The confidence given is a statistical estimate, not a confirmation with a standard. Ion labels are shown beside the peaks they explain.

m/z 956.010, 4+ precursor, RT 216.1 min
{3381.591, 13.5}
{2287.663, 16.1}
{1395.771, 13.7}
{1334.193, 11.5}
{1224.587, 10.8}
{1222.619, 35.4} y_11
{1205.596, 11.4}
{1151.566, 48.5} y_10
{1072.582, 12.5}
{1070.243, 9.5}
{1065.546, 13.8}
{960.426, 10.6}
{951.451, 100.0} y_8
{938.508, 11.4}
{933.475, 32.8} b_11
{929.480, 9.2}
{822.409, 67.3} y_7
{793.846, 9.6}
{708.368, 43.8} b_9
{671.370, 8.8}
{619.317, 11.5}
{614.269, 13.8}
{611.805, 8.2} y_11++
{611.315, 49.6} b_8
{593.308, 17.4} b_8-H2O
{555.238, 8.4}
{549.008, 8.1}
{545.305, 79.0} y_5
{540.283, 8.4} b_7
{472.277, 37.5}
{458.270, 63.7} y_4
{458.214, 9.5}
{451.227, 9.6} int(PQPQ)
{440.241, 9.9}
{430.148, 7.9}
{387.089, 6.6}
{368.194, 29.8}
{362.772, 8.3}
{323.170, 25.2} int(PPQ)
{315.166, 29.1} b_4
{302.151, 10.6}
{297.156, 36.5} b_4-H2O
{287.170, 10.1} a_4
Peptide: ATAAPAGAPPQPQDLEFTKLPNGLVIASLENYSPVSR as its M+1 isotope
Confidence: likely
Lower-ranked matches: ATAAPAGAPPQPQDLEFTKLPN(deam)GLVIASLENYSPVSR, unlikely
Source protein: Cytochrome b-c1 complex subunit 2, mitochondrial (UQCRC2, P22695)
Position in protein: 24-60
Neutral mass: 3820.011 Da (M+1 peak)

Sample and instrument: The sample is from Homo sapiens. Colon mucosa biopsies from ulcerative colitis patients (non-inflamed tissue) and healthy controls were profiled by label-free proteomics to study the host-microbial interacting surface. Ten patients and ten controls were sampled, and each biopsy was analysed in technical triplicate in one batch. The sample: material: colon mucosa biopsy (sigmoid); clinical group: healthy control; method: nanoLC C18, Q Exactive Plus, positive DDA, label-free. Enzyme: trypsin. The fragmentation method was HCD.